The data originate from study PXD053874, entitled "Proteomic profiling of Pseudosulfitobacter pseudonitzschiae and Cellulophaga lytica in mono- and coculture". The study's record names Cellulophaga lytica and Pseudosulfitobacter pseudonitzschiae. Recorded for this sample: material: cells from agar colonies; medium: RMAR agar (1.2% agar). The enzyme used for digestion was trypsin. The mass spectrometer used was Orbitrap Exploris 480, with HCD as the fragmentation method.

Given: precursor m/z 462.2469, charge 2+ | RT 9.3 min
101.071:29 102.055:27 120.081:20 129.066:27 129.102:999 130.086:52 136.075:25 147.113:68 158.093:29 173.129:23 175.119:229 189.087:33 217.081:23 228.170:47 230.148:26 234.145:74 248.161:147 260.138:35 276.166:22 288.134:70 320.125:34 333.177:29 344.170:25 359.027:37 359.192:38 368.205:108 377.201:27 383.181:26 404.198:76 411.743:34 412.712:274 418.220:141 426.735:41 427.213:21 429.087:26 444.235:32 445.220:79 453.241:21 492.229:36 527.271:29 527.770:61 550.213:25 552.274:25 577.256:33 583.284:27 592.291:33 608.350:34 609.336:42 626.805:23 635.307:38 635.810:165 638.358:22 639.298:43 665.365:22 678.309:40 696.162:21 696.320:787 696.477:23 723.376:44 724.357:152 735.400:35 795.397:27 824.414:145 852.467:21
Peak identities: 147.113 y1 +K | 248.161 y2 +T | 377.201 y3 +E | 492.229 y4 +D | 639.298 y5 +F | 696.320 y6 +G | 824.414 y7 +K | 412.712 y7++ | 228.170 b2 +VK | 129.102 y1-H2O | 130.086 y1-NH3 | 230.148 y2-H2O | 359.192 y3-H2O | 678.309 y6-H2O | 404.198 y7-NH3++ | 453.241 p-H2O++ | 320.125 int GFD | 102.055 Imm-E | 120.081 Imm-F
Peptide call: VKGFDETK
Probability: 99%
Mass error: +3.5 ppm; Matched intensity: 58%; Backbone bonds with an ion: 7 of 7; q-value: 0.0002; Protein: DUF4177 domain-containing protein (Celly_1987, F0RDP8); Protein positions: 75-82; Neutral mass: 922.479 Da